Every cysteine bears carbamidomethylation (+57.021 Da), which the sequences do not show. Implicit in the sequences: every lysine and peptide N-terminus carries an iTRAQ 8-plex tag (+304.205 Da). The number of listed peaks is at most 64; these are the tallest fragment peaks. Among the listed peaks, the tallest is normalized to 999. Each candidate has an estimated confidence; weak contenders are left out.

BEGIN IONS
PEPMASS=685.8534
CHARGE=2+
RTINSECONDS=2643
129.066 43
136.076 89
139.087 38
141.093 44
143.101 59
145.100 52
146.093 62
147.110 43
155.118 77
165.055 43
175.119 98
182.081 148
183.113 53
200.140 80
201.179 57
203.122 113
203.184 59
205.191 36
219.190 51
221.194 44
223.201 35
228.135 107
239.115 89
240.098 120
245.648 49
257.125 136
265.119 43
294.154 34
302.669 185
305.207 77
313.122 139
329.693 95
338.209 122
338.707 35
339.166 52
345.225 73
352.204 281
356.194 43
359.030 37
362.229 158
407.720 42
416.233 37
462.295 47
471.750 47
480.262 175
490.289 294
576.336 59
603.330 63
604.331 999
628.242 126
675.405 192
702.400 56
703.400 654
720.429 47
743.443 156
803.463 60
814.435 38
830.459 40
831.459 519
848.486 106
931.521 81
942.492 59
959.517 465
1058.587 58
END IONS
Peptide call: GQNVQQVMY
Match confidence: 0.99
Modified residues: only the fixed ones | Error: -3.2 ppm | Intensity explained: 58% | Bonds covered: 8 of 8 | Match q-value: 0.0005 | Observed mass: 1369.692 Da | Termini: one end was not made by the enzyme | Order not fixed by the main ion series: none
Fragment annotation:
136.076  imm. Y
182.081  y1
200.140  int. VQ-CO
228.135  int. VQ
257.125  int. QQ
313.122  y2
356.194  int. VQQ
362.229  b1
462.295  a2
490.289  b2
576.336  a3
604.331  b3
675.405  a4
703.400  b4
803.463  a5
814.435  b5-NH3
831.459  b5
931.521  a6
942.492  b6-NH3
959.517  b6
1058.587  b7

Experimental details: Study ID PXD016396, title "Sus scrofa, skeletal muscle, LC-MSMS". The sample under study is from Sus scrofa domesticus. Sample details: run type: fraction series; strain: Duroc x Landrace x Large White crossbred; material: longissimus dorsi skeletal muscle; multiplexed diets: control (1.31% lysine), lysine deficiency (0.83% lysine), lysine rescue, pooled reference; fraction: 12. Digested with trypsin. The fragmentation method was HCD, and the measurements were made on Orbitrap Fusion.